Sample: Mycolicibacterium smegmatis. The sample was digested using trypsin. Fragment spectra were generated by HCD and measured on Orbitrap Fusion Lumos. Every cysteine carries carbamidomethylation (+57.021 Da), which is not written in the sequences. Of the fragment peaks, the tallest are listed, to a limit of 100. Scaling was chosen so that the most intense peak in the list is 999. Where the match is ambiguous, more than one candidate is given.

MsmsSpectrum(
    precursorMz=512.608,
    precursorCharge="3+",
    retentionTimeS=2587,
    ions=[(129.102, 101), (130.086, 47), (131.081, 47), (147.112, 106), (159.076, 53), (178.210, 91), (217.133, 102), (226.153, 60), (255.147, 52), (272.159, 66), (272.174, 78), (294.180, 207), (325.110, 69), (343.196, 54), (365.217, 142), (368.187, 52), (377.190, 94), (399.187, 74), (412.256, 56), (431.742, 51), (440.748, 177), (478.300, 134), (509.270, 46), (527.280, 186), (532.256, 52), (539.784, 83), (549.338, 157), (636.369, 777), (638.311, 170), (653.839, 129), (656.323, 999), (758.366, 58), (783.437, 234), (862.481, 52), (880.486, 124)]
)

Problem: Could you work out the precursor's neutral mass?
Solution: From (m/z − 1.00728) × 3 we get 1534.802 Da.

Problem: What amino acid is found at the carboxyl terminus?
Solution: The residue is lysine (K).

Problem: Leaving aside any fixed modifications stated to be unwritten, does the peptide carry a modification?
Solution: No modification to report.

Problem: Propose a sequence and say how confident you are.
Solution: {"KPSVDEPFSALAFK": 0.99}

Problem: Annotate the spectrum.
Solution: 129.102 is y1-H2O, 130.086 is y1-NH3, 131.081 is internal-SA-CO, 147.112 is y1, 159.076 is internal-SA, 226.153 is b2, 272.159 is internal-SAL, 294.180 is y2, 343.196 is internal-SALA, 365.217 is y3, 368.187 is b7-H2O 2+, 377.190 is b7 2+, 399.187 is internal-PSVD, 412.256 is b4, 431.742 is y8-H2O 2+, 440.748 is y8 2+, 478.300 is y4, 509.270 is b5-H2O, 527.280 is b5, 549.338 is y5, 636.369 is y6, 638.311 is b6-H2O, 656.323 is b6, 783.437 is y7, 862.481 is y8-H2O, 880.486 is y8

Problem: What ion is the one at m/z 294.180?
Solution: Assignment for m/z 294.180: y2, i.e. the last 2 residues (FK), charge 1+.

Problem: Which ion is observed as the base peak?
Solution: The peak at m/z 656.323 is b6: the first 6 residues (KPSVDE), charge 1+.

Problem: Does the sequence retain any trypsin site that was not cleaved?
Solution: No site was missed.